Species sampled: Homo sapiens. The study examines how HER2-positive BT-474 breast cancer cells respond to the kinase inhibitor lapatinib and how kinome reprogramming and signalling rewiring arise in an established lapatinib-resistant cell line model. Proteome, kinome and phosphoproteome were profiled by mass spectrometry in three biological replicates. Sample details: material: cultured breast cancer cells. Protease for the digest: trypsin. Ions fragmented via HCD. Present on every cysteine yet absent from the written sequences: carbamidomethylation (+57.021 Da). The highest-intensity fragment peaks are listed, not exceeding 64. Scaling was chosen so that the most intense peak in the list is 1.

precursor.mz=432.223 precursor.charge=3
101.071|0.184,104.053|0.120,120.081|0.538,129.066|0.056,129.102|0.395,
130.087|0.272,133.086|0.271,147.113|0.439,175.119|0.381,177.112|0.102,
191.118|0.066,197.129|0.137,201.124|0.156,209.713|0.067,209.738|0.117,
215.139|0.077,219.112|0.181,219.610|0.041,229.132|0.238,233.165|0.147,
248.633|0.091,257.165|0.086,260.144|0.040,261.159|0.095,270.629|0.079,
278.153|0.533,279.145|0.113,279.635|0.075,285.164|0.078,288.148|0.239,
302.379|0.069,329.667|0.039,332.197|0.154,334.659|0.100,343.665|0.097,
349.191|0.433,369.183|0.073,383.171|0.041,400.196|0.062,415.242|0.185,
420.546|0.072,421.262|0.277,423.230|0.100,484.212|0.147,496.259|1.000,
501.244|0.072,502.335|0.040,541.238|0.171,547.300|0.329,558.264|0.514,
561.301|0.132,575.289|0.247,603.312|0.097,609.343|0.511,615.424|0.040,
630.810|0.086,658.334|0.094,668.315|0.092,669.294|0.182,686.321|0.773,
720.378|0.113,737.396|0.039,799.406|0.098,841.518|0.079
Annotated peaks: 147.11 y1, 278.15 y2, 349.19 y3, 496.26 y4, 248.63 y4++, 609.34 y5, 737.40 y6, 285.16 b2, 400.20 b3, 501.24 b4, 558.26 b5, 279.64 b5++, 686.32 b6, 343.67 b6++, 799.41 b7, 129.10 y1-H2O, 130.09 y1-NH3, 260.14 y2-H2O, 720.38 y6-NH3, 575.29 y10-NH3++, 383.17 b3-NH3, 484.21 b4-NH3, 541.24 b5-NH3, 270.63 b5-H2O++, 668.32 b6-H2O, 669.29 b6-NH3, 334.66 b6-H2O++, 101.07 a1, 191.12 internal FA-CO, 219.11 internal FA, 233.17 internal IF-CO, 261.16 internal IF, 332.20 internal IFA, 104.05 immonium M, 120.08 immonium F
Matches: {"QRDTGQIFAMK": "99%"}
PTMs: none
Chemical formula: C55H91N17O17S
Monoisotopic mass: 1293.6500 Da
Bonds covered: 9 of 10
Neutral mass: 1293.647 Da